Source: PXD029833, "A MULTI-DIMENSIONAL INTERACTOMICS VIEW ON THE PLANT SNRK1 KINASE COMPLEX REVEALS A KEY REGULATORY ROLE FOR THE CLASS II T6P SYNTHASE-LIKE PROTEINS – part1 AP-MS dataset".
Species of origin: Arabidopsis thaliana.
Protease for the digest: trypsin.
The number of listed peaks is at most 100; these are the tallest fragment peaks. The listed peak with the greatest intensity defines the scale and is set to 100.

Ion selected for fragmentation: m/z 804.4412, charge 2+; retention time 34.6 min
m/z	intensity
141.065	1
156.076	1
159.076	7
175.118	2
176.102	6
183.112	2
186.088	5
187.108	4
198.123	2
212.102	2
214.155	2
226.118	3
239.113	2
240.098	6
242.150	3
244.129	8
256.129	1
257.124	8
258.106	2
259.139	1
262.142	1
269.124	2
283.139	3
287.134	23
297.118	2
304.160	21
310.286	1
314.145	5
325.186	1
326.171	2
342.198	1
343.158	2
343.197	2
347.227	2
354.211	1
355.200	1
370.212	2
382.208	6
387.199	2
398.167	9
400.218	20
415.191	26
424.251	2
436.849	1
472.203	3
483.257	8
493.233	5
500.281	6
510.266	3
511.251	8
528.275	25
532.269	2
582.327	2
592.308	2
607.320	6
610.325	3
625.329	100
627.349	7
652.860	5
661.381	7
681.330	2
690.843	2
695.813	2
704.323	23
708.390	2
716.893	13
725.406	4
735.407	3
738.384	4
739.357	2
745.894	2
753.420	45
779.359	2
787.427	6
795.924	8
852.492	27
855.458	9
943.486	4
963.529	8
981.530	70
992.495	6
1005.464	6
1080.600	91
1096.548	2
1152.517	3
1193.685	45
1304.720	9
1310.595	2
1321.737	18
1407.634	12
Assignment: TGQQLVEVKPQGVN(-17.03)K (0.75); none of these (0.25)
Observed mass: 1606.868 Da
Matched peaks:
* 141.065 = b2-H2O
* 159.076 = b2
* 186.088 = GQ internal
* 214.155 = QL-CO internal
* 226.118 = y2-H2O
* 242.150 = QL internal
* 244.129 = y2
* 257.124 = QQ internal
* 259.139 = a3
* 269.124 = b3-H2O
* 283.139 = PQG internal
* 287.134 = b3
* 314.145 = GQQ internal
* 325.186 = y3-H2O
* 326.171 = y3-NH3
* 343.197 = y3
* 354.211 = KPQ internal
* 382.208 = y4-H2O
* 387.199 = a4
* 398.167 = b4-NH3
* 400.218 = y4
* 415.191 = b4
* 500.281 = a5
* 510.266 = b5-H2O
* 511.251 = b5-NH3
* 528.275 = b5
* 610.325 = b6-NH3
* 625.329 = y6
* 627.349 = b6
* 652.860 = y12-NH3++
* 661.381 = y12++
* 716.893 = y13-NH3++
* 725.406 = y13++
* 738.384 = b7-H2O
* 739.357 = b7-NH3
* 753.420 = y7
* 795.924 = precursor-NH3++
* 852.492 = y8
* 855.458 = b8
* 963.529 = y9-H2O
* 981.530 = y9
* 1080.600 = b10
* 1193.685 = y11
* 1304.720 = y12-NH3
* 1321.737 = y12